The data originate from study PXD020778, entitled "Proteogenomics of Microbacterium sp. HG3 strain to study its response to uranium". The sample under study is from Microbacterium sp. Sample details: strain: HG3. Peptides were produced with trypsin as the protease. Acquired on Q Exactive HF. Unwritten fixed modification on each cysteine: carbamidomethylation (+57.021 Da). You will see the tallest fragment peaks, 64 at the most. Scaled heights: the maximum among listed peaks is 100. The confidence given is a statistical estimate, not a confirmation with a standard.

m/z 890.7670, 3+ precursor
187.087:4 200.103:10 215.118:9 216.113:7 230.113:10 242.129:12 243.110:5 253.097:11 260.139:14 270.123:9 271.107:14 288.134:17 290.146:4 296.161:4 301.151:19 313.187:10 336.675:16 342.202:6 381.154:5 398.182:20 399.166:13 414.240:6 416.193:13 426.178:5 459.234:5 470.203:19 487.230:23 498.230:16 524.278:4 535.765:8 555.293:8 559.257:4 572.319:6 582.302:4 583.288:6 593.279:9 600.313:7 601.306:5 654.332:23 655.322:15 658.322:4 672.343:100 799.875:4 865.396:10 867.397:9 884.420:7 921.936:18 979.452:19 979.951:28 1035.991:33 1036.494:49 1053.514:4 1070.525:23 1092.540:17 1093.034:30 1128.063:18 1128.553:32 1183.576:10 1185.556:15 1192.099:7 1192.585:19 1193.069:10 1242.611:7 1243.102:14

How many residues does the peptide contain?
23 residues long.

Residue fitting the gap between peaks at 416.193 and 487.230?
The spacing of 71.037 matches alanine (A), whose residue mass is 71.037.

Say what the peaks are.
290.146 is y2, 672.343 is y5, 336.675 is y5^2, 884.420 is y7, 1070.525 is y9, 535.765 is y9^2, 1185.556 is y10, 593.279 is y10^2, 799.875 is y14^2, 865.396 is y15^2, 921.936 is y16^2, 979.452 is y17^2, 1035.991 is y18^2, 1092.540 is y19^2, 1128.063 is y20^2, 1242.611 is y22^2, 288.134 is b2, 416.193 is b3, 487.230 is b4, 600.313 is b5, 654.332 is y5-H2O, 655.322 is y5-NH3, 867.397 is y7-NH3, 270.123 is b2-H2O, 398.182 is b3-H2O, 399.166 is b3-NH3, 470.203 is b4-NH3, 582.302 is b5-H2O, 583.288 is b5-NH3, 1183.576 is b10-NH3, 260.139 is a2, 459.234 is a4, 572.319 is a5, 200.103 is internal QA, 230.113 is internal TQ, 301.151 is internal TQA, 313.187 is internal QAI, 342.202 is internal ILD, 498.230 is internal DPER, 979.951 is y17^2 isotope, 1036.494 is y18^2 isotope, 1093.034 is y19^2 isotope, 1243.102 is y22^2 isotope

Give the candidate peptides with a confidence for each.
WTQAILDLMQAVDDSVPDPERDR (confident)

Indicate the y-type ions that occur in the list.
y2, y5, y7, y9, y10, y14, y15, y16, y17, y18, y19, y20 and y22.